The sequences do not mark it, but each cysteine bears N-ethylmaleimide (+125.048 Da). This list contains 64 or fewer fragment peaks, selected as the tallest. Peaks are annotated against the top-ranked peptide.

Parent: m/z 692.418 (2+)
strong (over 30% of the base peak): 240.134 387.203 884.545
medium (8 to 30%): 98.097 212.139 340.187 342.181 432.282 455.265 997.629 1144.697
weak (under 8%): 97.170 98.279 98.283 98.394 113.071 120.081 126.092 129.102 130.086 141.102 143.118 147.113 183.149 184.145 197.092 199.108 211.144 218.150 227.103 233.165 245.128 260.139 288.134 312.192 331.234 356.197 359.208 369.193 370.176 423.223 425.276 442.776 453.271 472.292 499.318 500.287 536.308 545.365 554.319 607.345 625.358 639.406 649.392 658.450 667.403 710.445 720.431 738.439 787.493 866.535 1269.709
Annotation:
- 98.097: a1
- 120.081: immonium F
- 126.092: b1
- 129.102: y1-H2O
- 130.086: y1-NH3
- 147.113: y1
- 183.149: int(LP-CO)
- 199.108: int(PE-CO)
- 211.144: int(LP)
- 212.139: a2
- 218.150: y2
- 227.103: int(PE)
- 240.134: b2
- 331.234: y3
- 340.187: int(LPE)
- 359.208: a3
- 369.193: b3-H2O
- 370.176: b3-NH3
- 387.203: b3
- 432.282: y4
- 442.776: y8^2
- 453.271: int(LPEI)
- 472.292: a4
- 499.318: y9^2
- 500.287: b4
- 545.365: y5
- 554.319: int(PEIIT)
- 658.450: y6
- 667.403: int(PEIITL)
- 787.493: y7
- 866.535: y8-H2O
- 884.545: y8
- 997.629: y9
- 1144.697: y10
Suggested sequence: (+26.02)-VNFLPEIITLAK
Match confidence: 80%

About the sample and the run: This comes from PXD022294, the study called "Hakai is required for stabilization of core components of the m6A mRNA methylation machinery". Sample organism: Drosophila melanogaster. Sample details: strain: S2R+; material: cells; genotype: control knockdown (lacZ dsRNA). The protease here was trypsin. Acquisition: HCD on Q Exactive Plus.